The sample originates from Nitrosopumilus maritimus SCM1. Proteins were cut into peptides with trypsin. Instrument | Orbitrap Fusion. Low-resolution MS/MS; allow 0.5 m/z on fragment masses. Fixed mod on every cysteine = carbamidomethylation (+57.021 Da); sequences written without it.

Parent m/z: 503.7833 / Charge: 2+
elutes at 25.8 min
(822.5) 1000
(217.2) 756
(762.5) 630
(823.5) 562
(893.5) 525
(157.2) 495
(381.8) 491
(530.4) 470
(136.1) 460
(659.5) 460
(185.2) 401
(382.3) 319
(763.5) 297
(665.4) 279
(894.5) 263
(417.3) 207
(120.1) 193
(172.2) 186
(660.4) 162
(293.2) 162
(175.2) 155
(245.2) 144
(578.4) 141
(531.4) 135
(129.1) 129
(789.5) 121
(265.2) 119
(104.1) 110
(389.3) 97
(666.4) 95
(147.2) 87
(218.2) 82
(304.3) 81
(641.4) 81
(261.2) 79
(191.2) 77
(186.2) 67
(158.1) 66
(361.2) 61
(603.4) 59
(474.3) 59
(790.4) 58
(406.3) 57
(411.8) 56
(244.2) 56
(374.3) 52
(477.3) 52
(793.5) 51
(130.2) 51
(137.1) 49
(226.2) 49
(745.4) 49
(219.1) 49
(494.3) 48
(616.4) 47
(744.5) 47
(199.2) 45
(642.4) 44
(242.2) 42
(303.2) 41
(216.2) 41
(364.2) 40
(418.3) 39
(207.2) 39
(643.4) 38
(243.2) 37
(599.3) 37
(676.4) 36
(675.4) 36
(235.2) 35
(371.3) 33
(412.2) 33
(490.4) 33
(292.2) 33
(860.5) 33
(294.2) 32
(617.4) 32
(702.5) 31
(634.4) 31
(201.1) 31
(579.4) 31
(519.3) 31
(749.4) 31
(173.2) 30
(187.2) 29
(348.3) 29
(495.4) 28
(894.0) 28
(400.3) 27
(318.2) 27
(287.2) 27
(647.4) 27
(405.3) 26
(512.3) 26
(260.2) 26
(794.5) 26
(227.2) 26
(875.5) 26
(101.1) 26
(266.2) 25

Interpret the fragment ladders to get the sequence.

In neutral form, the 2+ precursor at m/z 503.7833 has a mass of 1005.552 Da.

Starting from water plus a proton (19.018), the y series reads from the C-terminus:
y1 175.2: +156.2 = R
y2 304.3: +129.1 = E
y3 417.3: +113.0 = L/I
y4 530.4: +113.1 = L/I
y5 659.5: +129.1 = E
y6 822.5: +163.0 = Y
y7 893.5: +71.0 = A
Intact peptide (MH+) less the final y ion: 113.1 = L/I

In the b series, reading runs from the N-terminus and begins at a proton (1.007):
b2 185.2: +184.2 = possibly A + L/I, or P + S (order not shown)
b3 348.3: +163.1 = Y
b4 477.3: +129.0 = E

Peptide matched to the spectrum: LAYELLER, computed mass 1005.549 Da. Caveat: nothing in these steps tells L from I.

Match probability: 0.99
Fragment assignments: 136.1 (imm(Y)), 157.2 (a2+), 175.2 (y1+), 185.2 (b2+), 287.2 (y2-NH3+), 304.3 (y2+), 348.3 (b3+), 400.3 (y3-NH3+), 417.3 (y3+), 418.3 (y3+ isotope), 477.3 (b4+), 512.3 (y4-H2O+), 530.4 (y4+), 531.4 (y4+ isotope), 641.4 (y5-H2O+), 659.5 (y5+), 660.4 (y5+ isotope), 822.5 (y6+), 823.5 (y6+ isotope), 875.5 (y7-H2O+), 893.5 (y7+)